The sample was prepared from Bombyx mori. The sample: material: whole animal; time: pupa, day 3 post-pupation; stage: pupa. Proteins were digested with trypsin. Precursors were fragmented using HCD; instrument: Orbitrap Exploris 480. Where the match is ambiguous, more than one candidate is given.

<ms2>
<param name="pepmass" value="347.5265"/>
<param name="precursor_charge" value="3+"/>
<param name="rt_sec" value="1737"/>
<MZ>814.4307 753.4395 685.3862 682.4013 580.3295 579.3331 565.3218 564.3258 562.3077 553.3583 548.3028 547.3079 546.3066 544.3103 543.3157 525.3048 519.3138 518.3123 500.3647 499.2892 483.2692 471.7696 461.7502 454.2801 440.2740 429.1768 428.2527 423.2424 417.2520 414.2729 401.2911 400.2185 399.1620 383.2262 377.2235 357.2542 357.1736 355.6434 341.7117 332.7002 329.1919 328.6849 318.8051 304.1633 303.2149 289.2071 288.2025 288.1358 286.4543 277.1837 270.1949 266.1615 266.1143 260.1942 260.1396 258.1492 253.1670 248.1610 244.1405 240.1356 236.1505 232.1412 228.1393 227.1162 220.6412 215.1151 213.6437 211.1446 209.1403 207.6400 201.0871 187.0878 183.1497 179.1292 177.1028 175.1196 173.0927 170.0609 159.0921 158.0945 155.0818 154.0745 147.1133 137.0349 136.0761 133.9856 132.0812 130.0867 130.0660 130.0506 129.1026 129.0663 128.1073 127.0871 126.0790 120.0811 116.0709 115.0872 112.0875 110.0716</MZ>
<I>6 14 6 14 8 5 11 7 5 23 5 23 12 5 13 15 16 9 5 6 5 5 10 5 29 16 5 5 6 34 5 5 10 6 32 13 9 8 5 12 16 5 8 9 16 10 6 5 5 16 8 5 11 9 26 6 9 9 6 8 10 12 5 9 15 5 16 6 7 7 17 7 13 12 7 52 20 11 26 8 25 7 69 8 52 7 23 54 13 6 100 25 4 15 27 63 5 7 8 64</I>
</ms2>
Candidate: TWAEIHKR
Assignment confidence: 0.99
Modifications: none
Calculated mass: 1039.5563 Da
Mass error: +1.3 ppm
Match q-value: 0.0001
Precursor neutral mass: 1039.558 Da
Explained peaks: 175.1196 (y1), 303.2149 (y2), 440.2740 (y3), 220.6412 (y3²⁺), 553.3583 (y4), 277.1837 (y4²⁺), 682.4013 (y5), 228.1393 (y5³⁺), 753.4395 (y6), 377.2235 (y6²⁺), 288.1358 (b2), 158.0945 (y1-NH3), 332.7002 (y5-H2O²⁺), 461.7502 (y7-NH3²⁺), 260.1396 (a2), 110.0716 (imm(H)), 112.0875 (imm(R-NH3)), 159.0921 (imm(W))
Likely also present: VKEAAEGPLK (3+), giving 147.1133 (y1), 414.2729 (y4), 428.2527 (b4), 499.2892 (b5), 543.3157 (y5), 685.3862 (y7), 814.4307 (y8)